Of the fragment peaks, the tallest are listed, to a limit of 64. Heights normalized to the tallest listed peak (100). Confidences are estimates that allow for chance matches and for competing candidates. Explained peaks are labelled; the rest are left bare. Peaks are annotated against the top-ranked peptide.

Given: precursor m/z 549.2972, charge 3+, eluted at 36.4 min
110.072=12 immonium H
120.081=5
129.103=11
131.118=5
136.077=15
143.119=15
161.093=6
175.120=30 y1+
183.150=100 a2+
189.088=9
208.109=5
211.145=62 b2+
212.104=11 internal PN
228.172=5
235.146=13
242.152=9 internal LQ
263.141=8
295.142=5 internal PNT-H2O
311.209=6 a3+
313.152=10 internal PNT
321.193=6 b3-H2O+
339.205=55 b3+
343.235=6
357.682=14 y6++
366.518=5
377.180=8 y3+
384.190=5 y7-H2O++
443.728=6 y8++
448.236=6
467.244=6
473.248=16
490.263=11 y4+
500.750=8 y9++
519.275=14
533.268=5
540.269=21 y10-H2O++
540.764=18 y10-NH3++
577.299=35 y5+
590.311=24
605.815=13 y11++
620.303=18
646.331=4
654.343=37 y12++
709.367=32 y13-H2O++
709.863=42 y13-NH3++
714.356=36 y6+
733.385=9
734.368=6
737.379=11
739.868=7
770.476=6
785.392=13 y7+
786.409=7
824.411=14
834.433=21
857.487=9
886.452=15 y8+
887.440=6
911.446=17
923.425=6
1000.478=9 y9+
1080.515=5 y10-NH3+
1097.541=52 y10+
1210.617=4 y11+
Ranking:
* PLQPLPNTAHSISDR (very strong)
Monoisotopic mass: 1644.8584 Da
Intensity explained: 68%
Protein match: Ribonuclease P protein subunit p21 (RPP21, Q9H633)
Position in protein: 126-140

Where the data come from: The sample was sourced from Homo sapiens. Cleaved with trypsin. Fragmentation was carried out by HCD.